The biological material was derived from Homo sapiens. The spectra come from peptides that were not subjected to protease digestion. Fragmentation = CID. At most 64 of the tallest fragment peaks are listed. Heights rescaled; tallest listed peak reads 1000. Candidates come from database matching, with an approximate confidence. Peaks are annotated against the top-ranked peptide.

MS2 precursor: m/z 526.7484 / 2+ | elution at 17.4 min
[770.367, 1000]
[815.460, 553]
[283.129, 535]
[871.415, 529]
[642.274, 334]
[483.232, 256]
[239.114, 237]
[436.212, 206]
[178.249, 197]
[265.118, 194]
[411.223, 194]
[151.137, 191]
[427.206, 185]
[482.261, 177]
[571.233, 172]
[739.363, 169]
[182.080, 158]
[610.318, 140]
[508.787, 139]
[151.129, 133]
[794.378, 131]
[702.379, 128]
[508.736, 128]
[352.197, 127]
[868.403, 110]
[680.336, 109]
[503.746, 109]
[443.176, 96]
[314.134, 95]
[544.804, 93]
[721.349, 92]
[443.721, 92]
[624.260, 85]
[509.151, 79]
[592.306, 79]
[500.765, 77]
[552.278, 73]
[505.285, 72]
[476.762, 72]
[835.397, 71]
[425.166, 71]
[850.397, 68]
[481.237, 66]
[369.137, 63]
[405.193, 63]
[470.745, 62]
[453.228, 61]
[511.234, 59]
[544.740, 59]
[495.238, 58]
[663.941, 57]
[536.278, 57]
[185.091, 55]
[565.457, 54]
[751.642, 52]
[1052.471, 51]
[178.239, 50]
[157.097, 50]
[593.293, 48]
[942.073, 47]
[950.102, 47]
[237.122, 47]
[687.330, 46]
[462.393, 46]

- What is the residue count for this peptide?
  Peptide length = 9 residues.

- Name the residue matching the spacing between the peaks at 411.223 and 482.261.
  Observed difference: 71.038. Matching residue: alanine (A). Residue mass: 71.037.

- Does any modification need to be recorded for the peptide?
  No reportable modification.

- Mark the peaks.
  - 182.080: y1+
- 283.129: y2+
- 411.223: y3+
- 482.261: y4+
- 610.318: y5+
- 739.363: y6+
- 868.403: y7+
- 483.232: y8++
- 185.091: b2+
- 314.134: b3+
- 443.176: b4+
- 571.233: b5+
- 642.274: b6+
- 770.367: b7+
- 871.415: b8+
- 436.212: b8++
- 265.118: y2-H2O+
- 592.306: y5-H2O+
- 593.293: y5-NH3+
- 721.349: y6-H2O+
- 850.397: y7-H2O+
- 425.166: b4-H2O+
- 624.260: b6-H2O+
- 427.206: b8-H2O++
- 157.097: a2+

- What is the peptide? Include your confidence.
  SPEEQAKTY, probability 0.99
Probable co-eluting peptide: THLEAQNKI/2 at m/z 527.29, with b2+ 239.114, b3+ 352.197, b4+ 481.237, b5+ 552.278, b6+ 680.336, y6+ 702.379, b7+ 794.378, y7+ 815.460